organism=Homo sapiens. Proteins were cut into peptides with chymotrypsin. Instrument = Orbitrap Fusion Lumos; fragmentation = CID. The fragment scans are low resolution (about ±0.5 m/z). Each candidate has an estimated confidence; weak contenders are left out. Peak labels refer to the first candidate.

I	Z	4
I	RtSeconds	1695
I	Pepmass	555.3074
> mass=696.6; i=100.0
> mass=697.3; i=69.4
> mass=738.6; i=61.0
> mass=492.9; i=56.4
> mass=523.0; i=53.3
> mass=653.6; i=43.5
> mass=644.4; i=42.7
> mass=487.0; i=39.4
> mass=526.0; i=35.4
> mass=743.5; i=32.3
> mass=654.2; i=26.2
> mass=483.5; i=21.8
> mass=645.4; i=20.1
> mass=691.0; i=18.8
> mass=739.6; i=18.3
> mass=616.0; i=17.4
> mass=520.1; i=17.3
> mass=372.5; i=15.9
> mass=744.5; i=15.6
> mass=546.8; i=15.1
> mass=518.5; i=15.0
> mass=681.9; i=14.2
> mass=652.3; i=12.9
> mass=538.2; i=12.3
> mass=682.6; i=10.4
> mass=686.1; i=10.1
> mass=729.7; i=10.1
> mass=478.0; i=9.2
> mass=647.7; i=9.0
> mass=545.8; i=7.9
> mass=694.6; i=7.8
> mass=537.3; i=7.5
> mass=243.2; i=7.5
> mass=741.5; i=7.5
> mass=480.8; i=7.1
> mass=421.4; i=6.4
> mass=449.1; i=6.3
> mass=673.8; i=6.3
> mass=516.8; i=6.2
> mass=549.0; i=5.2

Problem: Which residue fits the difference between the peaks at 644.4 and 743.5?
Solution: The spacing comes out at 99.1. That corresponds to valine (V), residue mass 99.1.

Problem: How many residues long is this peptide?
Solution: Residue count: 19.

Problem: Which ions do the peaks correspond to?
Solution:
644.4	y5
743.5	y6
372.5	y6++
480.8	b8++
421.4	b11+++
681.9	b12++
738.6	b13++
492.9	b13+++
526.0	b14+++
616.0	b16+++
653.6	b17+++
696.6	b18+++
243.2	y2-H2O
645.4	y5 isotope
744.5	y6 isotope

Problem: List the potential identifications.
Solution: KTRAEVKFEGDTLVNRIEL - firm, 99%